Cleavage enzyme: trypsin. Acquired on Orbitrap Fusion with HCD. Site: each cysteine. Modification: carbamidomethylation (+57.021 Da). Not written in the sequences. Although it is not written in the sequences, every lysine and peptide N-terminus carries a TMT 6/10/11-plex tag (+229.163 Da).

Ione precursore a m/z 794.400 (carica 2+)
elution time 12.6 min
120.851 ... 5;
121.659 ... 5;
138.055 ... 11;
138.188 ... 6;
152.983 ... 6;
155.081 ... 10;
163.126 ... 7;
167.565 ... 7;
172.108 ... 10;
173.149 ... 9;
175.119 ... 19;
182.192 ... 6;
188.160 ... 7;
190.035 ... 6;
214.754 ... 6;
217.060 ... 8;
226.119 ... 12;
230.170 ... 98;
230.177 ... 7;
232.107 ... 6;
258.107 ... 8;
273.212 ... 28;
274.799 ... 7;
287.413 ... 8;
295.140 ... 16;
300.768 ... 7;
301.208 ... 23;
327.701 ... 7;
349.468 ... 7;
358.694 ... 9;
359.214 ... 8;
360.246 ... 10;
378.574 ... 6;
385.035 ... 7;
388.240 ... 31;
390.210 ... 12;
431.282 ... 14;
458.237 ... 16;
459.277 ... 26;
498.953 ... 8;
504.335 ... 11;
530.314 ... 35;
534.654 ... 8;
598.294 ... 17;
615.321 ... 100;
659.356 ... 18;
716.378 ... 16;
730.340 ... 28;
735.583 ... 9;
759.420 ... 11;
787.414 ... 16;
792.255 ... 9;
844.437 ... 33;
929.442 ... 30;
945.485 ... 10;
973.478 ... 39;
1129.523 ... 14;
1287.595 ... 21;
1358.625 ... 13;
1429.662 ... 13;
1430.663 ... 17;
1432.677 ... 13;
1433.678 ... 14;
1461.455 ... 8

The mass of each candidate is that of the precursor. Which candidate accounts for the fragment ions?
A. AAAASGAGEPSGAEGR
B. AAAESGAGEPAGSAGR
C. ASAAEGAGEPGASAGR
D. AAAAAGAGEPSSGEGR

C
Matched ions (b and y): 3 for A, 11 for B, 15 for C and 3 for D.

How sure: high
Annotated peaks: 175.119 -> y1, 390.210 -> y4, 615.321 -> y7, 929.442 -> y11, 1129.523 -> y13, 1287.595 -> y15, 301.208 -> b1, 388.240 -> b2, 459.277 -> b3, 530.314 -> b4, 659.356 -> b5, 716.378 -> b6, 787.414 -> b7, 844.437 -> b8, 973.478 -> b9, 598.294 -> y7-NH3, 273.212 -> a1, 360.246 -> a2, 431.282 -> a3, 759.420 -> a7, 945.485 -> a9, 155.081 -> internal PG, 226.119 -> internal PGA, 258.107 -> internal AEG, 230.170 -> intact tag